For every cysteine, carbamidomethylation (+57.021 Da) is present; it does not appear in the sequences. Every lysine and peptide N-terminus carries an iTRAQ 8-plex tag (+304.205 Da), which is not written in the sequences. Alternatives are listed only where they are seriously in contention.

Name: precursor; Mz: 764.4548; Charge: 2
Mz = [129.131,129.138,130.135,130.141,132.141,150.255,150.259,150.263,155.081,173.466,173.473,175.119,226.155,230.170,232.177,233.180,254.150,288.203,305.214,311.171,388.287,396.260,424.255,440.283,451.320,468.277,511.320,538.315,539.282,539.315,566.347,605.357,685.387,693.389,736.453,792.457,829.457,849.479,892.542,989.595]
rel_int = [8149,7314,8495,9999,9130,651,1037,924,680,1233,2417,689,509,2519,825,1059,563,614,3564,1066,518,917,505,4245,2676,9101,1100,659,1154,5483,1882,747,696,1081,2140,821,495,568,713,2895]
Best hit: YAPGVGIDK (99%)
Calculated monoisotopic mass: 1526.8918 Da; Error: +2.1 ppm; Bonds covered: 8 of 8; Protein: Dolichol-phosphate mannosyltransferase (DPM1, P14020); Protein positions: 123-131; Species: Saccharomyces cerevisiae
Peak annotations: 451.320 -> y1 +K, 566.347 -> y2 +D, 736.453 -> y4 +GI, 892.542 -> y6 +GV, 989.595 -> y7 +P, 468.277 -> b1 +Y, 539.315 -> b2 +A, 693.389 -> b4 +PG, 792.457 -> b5 +V, 849.479 -> b6 +G, 440.283 -> a1, 511.320 -> a2, 254.150 -> internal-PGV, 311.171 -> internal-PGVG, 424.255 -> internal-PGVGI, 539.282 -> internal-PGVGID, 305.214 -> whole tag

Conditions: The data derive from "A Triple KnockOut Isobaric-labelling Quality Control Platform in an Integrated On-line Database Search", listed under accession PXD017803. Species sampled: Saccharomyces cerevisiae. Peptides were generated by digestion with trypsin. How were the ions fragmented? By HCD.